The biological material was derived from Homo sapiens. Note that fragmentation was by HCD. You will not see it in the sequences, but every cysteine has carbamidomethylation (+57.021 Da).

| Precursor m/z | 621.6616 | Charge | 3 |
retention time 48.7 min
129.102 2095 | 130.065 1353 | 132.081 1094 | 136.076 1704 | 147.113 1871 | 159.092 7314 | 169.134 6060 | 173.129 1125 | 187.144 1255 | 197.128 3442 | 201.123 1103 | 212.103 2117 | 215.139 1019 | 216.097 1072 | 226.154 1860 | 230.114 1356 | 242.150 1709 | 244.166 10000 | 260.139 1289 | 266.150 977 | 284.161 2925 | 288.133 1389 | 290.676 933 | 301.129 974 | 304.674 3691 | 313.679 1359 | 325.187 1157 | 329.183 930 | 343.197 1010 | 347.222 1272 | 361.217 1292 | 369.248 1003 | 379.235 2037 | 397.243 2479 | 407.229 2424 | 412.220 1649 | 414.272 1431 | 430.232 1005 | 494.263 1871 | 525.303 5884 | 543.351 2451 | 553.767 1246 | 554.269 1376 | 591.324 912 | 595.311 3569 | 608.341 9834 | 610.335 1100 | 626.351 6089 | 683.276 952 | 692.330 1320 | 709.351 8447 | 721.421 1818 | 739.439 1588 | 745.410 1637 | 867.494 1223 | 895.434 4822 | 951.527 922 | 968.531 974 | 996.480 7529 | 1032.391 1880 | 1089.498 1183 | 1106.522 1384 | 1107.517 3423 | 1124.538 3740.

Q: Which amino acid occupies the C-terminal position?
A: Lysine, i.e. K.

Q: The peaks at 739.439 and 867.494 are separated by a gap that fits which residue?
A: The spacing of 128.055 matches glutamine (Q), whose residue mass is 128.059.

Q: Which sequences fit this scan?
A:
  PVSLQTLQTWNTSYPK 0.99

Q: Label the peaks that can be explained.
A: y1-H2O at 129.102, imm(Y) at 136.076, y1 at 147.113, imm(W) at 159.092, a2 at 169.134, int SL-CO at 173.129, int TL-CO at 187.144, b2 at 197.128, int SL at 201.123, int QT-H2O at 212.103, int TL at 215.139, int NT at 216.097, y2-H2O at 226.154, int QT at 230.114, int LQ at 242.150, y2 at 244.166, int TW-CO at 260.139, b3-H2O at 266.150, b3 at 284.161, int TW at 288.133, int WN at 301.129, int LQT-H2O at 325.187, int SLQ at 329.183, int LQT at 343.197, a4 at 369.248, b4-H2O at 379.235, b4 at 397.243, y3 at 407.229, int SLQT at 430.232, y4 at 494.263, b5 at 525.303, y9-H2O++ at 553.767, y9-H2O++ iso1 at 554.269, y5 at 595.311, b6-H2O at 608.341, b6 at 626.351, y6-NH3 at 692.330, y6 at 709.351, b7-H2O at 721.421, b7 at 739.439, b8 at 867.494, y7 at 895.434, y8 at 996.480, y9-H2O at 1106.522, y9-NH3 at 1107.517, y9 at 1124.538